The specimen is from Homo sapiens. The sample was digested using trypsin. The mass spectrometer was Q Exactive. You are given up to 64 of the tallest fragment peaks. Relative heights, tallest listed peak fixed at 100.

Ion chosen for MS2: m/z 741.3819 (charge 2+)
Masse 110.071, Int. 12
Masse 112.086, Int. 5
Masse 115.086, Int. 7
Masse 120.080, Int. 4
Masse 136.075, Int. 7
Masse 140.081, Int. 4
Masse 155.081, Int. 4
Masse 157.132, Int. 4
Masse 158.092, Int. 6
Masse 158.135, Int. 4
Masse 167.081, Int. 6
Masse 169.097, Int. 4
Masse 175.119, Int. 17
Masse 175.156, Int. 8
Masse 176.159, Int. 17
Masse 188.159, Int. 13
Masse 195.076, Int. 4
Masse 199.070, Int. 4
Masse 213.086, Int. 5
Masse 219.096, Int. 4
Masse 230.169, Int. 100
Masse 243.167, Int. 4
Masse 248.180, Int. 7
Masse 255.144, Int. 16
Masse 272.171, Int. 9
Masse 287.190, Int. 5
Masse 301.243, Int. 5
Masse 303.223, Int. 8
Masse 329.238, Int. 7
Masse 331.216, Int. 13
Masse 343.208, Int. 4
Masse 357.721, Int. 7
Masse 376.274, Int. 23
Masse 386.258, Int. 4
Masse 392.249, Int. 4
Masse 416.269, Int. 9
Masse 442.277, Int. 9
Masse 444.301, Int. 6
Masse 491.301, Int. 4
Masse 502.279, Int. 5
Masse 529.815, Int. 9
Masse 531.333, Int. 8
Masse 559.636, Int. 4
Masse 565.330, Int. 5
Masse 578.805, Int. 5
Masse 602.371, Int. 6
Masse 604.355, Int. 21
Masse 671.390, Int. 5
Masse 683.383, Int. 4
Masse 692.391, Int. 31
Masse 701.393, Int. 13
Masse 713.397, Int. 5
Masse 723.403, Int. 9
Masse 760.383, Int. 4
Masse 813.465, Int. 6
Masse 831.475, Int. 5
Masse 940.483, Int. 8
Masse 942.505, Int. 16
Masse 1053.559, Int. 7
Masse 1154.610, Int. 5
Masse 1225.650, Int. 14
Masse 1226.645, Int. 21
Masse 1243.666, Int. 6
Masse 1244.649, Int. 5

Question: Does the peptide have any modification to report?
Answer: Yes. The peptide carries the following: a TMT 6/10/11-plex tag on the N-terminus and phosphorylation on S5.

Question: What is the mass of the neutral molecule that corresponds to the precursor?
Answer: 1480.749 Da, i.e. (m/z − 1.00728) × 2.

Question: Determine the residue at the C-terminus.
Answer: R (arginine).

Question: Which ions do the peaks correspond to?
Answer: cleaved tag = 230.169, parent-98^2 = 692.391, y(1) = 175.119, y(2)-17 = 255.144, b(8)-98 = 942.505, b(1) = 331.216, y(4) = 442.277, y(2) = 272.171, y(10)-98 = 940.483, b(3) = 531.333, a(1) = 303.223, y(11)-98 = 1053.559, y(1)-17 = 158.092, b(7)-98 = 813.465, b(2) = 444.301, b(4) = 602.371, y(7) = 713.397, b(5)-98 = 671.390, immonium R-17 = 112.086, y(3) = 343.208

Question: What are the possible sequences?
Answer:
1. [TMT6plex]-TLSAS[Phospho]AAEVAPR (99%)